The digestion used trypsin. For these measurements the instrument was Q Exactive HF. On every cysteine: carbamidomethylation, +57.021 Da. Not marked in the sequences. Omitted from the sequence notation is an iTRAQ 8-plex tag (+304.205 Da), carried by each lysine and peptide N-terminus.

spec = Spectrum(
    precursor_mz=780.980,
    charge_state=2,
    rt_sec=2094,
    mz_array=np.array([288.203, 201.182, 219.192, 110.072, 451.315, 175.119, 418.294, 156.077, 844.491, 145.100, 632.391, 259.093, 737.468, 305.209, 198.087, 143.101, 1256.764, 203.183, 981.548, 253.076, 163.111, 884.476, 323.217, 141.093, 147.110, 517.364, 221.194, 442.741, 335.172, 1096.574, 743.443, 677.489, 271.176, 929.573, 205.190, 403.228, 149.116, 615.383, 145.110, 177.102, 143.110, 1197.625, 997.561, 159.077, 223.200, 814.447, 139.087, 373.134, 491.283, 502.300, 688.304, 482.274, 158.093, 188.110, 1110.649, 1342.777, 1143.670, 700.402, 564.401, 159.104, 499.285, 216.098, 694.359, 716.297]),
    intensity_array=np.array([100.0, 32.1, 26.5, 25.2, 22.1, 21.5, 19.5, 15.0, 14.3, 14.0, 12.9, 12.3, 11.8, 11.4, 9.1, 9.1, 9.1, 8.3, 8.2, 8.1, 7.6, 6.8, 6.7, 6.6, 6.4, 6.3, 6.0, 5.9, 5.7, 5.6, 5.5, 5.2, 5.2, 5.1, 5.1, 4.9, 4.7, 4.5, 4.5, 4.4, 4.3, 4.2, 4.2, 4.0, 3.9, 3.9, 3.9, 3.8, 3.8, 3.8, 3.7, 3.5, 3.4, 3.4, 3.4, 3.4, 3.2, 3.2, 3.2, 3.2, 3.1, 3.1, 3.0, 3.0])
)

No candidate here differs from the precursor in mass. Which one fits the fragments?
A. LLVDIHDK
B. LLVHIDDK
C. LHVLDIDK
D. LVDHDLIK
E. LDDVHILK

D. Ion types: b and y; matched: 4 for A, 4 for B, 4 for C, 13 for D and 10 for E.

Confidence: 0.99
Fragment matches:
H immonium 110.072
b1 418.294
b5++ 442.741
y1 451.315
b6++ 499.285
b2 517.364
y2 564.401
b3 632.391
y3 677.489
b5 884.476
y5 929.573
b6 997.561
b7 1110.649
y7 1143.670